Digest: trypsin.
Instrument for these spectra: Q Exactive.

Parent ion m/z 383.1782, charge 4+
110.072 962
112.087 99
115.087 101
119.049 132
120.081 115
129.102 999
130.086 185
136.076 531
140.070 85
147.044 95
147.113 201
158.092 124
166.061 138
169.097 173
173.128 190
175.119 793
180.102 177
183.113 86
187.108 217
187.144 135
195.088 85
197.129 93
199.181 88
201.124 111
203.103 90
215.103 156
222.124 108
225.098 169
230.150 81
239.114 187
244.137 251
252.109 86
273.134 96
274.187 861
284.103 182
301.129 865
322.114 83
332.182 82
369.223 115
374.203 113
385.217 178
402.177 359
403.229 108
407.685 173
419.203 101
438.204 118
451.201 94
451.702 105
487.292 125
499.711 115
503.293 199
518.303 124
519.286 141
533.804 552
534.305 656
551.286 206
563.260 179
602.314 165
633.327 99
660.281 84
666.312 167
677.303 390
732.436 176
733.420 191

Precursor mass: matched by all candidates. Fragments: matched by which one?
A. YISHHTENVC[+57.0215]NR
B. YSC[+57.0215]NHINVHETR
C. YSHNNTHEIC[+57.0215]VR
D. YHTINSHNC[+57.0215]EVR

Choice D, YHTINSHNC[+57.0215]EVR.

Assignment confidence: 99%
Interpreted peaks: 110.072 = imm. H, 112.087 = imm. R-NH3, 136.076 = imm. Y, 158.092 = y1-NH3, 175.119 = y1, 225.098 = internal SH, 239.114 = internal HT, 252.109 = internal HN, 273.134 = a2, 274.187 = y2, 301.129 = b2, 385.217 = y3-H2O, 402.177 = b3, 403.229 = y3, 407.685 = y6++, 451.201 = y7++, 451.702 = y7++ iso1, 499.711 = y8-NH3++, 563.260 = y4, 660.281 = y5-NH3, 677.303 = y5